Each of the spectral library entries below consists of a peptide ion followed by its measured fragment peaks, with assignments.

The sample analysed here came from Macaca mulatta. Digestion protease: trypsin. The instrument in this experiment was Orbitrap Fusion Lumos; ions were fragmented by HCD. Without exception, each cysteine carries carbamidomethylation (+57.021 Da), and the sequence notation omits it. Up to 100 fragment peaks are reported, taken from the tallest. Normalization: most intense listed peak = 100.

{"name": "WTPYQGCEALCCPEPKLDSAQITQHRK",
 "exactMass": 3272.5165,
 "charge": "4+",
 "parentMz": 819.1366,
 "mz": [159.077, 159.091, 170.097, 175.119, 178.212, 181.097, 197.109, 201.124, 202.066, 207.111, 215.119, 227.104, 229.118, 233.128, 242.127, 244.104, 260.140, 260.197, 261.123, 267.119, 271.108, 288.135, 292.131, 387.133, 388.172, 389.183, 418.142, 458.134, 568.325, 612.333, 642.256, 669.379, 672.347, 678.319, 689.329, 690.007, 704.366, 727.710, 728.029, 735.277, 743.101, 743.336, 747.356, 747.607, 747.856, 761.429, 762.404, 772.469, 782.460, 794.397, 794.555, 806.313, 809.403, 810.422, 810.901, 825.932, 831.478, 866.741, 867.418, 874.475, 887.502, 903.761, 909.428, 910.085, 919.410, 945.994, 954.486, 958.535, 959.526, 962.472, 964.802, 981.530, 987.455, 990.802, 991.471, 996.135, 1025.989, 1034.505, 1068.587, 1086.589, 1091.048, 1106.039, 1126.563, 1156.604, 1173.630, 1174.616, 1183.608, 1191.593, 1260.664, 1261.648, 1262.629, 1296.692, 1299.619, 1355.144, 1376.638, 1377.642, 1445.175, 1489.712, 1521.844],
 "relInt": [8, 22, 12, 9, 100, 10, 9, 19, 10, 10, 13, 12, 23, 61, 19, 9, 27, 43, 36, 10, 22, 31, 13, 13, 11, 53, 13, 10, 13, 16, 13, 64, 11, 16, 15, 19, 81, 13, 12, 11, 17, 13, 64, 74, 76, 92, 22, 42, 24, 15, 14, 25, 28, 27, 20, 11, 18, 29, 35, 84, 24, 53, 18, 13, 17, 14, 56, 32, 26, 26, 15, 13, 16, 22, 13, 48, 18, 68, 37, 18, 35, 15, 22, 15, 27, 29, 27, 19, 26, 31, 14, 19, 27, 21, 31, 38, 13, 19, 22],
 "annotation": ["", "W immonium", "", "", "", "", "", "", "", "", "", "", "", "", "", "", "a2", "", "", "", "", "b2", "", "internal CPE", "", "internal PYQ", "internal GCEA", "", "y4", "internal PKLDSA", "", "y5", "", "", "", "y17+++", "", "y18+++", "", "internal PYQGCE", "", "", "y25++++", "y25++++ isotope", "y25++++ 2nd isotope", "y13++", "", "", "y6", "y20+++", "", "", "", "", "", "", "", "y22+++", "", "y15++", "", "", "y23+++", "", "", "", "y16++", "", "", "", "", "", "", "", "", "y25+++", "y17-NH3++", "y17++", "y9", "", "y18++", "", "y19++", "", "", "", "y10", "", "", "", "", "y11", "y22++", "y23-NH3++", "", "", "y24++", "", "y13"]}
P(correct): 0.99

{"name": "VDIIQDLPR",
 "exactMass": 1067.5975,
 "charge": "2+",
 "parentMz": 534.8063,
 "mz": [102.055, 103.039, 104.052, 110.071, 120.081, 123.494, 124.097, 127.134, 129.094, 129.102, 133.085, 136.075, 140.869, 142.400, 166.061, 175.119, 178.198, 178.217, 183.113, 183.149, 187.108, 201.124, 204.160, 209.142, 215.102, 215.139, 220.107, 229.098, 237.135, 240.132, 243.134, 246.127, 265.129, 272.172, 306.155, 309.157, 310.011, 330.129, 336.204, 356.247, 378.224, 405.225, 413.759, 427.759, 435.199, 463.297, 469.257, 478.266, 485.273, 506.310, 512.305, 517.223, 520.811, 525.800, 614.334, 626.399, 640.414, 727.416, 739.482, 741.420, 755.443, 826.486, 827.428, 840.489, 854.510, 940.512, 955.521, 969.539],
 "relInt": [6, 11, 4, 36, 8, 3, 3, 4, 4, 46, 11, 23, 4, 4, 11, 17, 20, 71, 11, 15, 39, 28, 5, 8, 25, 7, 12, 5, 100, 6, 13, 7, 6, 43, 7, 7, 6, 12, 53, 6, 6, 21, 11, 36, 29, 6, 9, 29, 58, 18, 9, 9, 52, 10, 6, 18, 8, 7, 8, 11, 19, 10, 12, 8, 39, 10, 27, 64],
 "annotation": ["", "", "", "", "", "", "", "", "", "", "", "", "", "", "", "y1", "", "", "", "", "a2", "", "", "", "b2", "", "", "", "", "", "", "", "", "y2", "", "", "", "", "", "", "", "", "", "y7++", "", "", "", "", "y8++", "", "", "", "", "parent-H2O++", "", "", "", "", "", "y6", "", "", "", "", "y7", "", "", "y8"]}
P(correct): 0.90